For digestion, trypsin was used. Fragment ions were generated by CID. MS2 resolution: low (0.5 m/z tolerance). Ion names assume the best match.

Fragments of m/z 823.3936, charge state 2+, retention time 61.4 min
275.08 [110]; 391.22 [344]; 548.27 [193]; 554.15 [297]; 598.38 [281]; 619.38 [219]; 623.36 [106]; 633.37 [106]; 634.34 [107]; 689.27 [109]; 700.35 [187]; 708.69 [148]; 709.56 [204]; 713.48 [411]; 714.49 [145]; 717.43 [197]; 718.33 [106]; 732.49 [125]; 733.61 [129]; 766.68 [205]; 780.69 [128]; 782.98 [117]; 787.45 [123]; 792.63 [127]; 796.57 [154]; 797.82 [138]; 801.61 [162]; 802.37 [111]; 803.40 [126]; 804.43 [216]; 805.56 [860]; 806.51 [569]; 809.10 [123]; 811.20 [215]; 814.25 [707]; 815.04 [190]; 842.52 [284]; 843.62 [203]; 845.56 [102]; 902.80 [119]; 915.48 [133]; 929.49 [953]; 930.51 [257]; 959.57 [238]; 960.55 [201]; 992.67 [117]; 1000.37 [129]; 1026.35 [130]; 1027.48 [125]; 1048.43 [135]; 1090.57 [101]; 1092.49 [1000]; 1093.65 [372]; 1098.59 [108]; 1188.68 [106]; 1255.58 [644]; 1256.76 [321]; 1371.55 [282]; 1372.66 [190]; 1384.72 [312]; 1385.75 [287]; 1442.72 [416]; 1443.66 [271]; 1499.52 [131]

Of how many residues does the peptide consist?
A total of 14 residues.

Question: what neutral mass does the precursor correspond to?
First m/z − 1.00728, then × 2: 1644.773 Da.

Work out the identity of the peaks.
275.08 y3 | 391.22 b3 | 554.15 b4 | 598.38 y6 | 689.27 a5 | 700.35 b5-17 | 713.48 y7 | 714.49 y7 M+1 | 717.43 b5 | 718.33 b5 M+1 | 766.68 y13^2+ | 804.43 b6 | 814.25 precursor-18^2+ | 842.52 y8 | 929.49 y9 | 930.51 y9 M+1 | 1048.43 b8 | 1092.49 y10 | 1093.65 y10 M+1 | 1255.58 y11 | 1256.76 y11 M+1 | 1371.55 b11 | 1372.66 b11 M+1 | 1384.72 y12 | 1385.75 y12 M+1 | 1442.72 b12 | 1443.66 b12 M+1

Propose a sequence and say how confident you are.
NFEYYSEDPLLAGK
Reliability: high

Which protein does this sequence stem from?
Beta-glucosidase (SAMN02745229_03233, A0A1M6BW99, Butyrivibrio fibrisolvens), residues 666 to 679 (not unique: other genes encoding it, 1).

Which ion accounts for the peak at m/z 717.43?
Ion: b5. m/z: 717.43. Corresponds to the first 5 residues (NFEYY), charge 1+.

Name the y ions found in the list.
y3, y6, y7, y8, y9, y10, y11, y12 and y13.